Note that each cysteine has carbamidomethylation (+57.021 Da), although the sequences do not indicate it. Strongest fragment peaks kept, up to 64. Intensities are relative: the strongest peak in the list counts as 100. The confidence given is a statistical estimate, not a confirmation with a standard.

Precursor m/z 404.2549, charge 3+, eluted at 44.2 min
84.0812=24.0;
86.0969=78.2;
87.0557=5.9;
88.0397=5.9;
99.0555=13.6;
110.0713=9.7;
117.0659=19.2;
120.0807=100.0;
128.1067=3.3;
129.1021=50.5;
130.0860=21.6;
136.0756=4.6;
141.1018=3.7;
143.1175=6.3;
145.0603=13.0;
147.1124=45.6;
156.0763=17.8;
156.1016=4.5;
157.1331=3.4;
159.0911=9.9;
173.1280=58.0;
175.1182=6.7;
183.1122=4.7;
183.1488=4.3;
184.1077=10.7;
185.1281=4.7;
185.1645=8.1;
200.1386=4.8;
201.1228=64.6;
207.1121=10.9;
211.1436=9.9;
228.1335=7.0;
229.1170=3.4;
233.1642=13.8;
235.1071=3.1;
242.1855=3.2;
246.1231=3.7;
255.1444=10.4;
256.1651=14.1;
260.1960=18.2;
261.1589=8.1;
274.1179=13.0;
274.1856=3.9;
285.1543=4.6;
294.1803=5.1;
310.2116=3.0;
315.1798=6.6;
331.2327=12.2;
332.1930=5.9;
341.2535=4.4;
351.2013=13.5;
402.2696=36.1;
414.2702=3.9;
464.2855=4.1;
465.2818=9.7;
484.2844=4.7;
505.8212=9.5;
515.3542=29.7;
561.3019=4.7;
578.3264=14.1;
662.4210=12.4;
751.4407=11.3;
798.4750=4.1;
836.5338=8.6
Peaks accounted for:
147.1124,y1 +K
260.1960,y2 +I
414.2702,y4 +PG
798.4750,y7 +DRI
505.8212,y9(2+) +LV
201.1228,b2 +SI
129.1021,y1-H2O
130.0860,y1-NH3
242.1855,y2-H2O
183.1122,b2-H2O
173.1280,a2
484.2844,internal LVDR
84.0812,K-NH3 immonium
86.0969,L/I immonium
88.0397,D immonium
Suggested sequence: SILVDRIPGIK - secure, 99%
Modified residues: none; Formula: C55H99N15O15; Calculated mass: 1209.7445 Da; Explained intensity: 42%; Backbone bonds with an ion: 5 of 10; Protein match: Aldehyde dehydrogenase (PHATRDRAFT_20445, B7FZZ1); Position in protein: 468-478; Organism: Phaeodactylum tricornutum

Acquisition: The sample comes from Phaeodactylum tricornutum. The sample: material: cells. The digestion used trypsin. Spectra from Q Exactive Plus.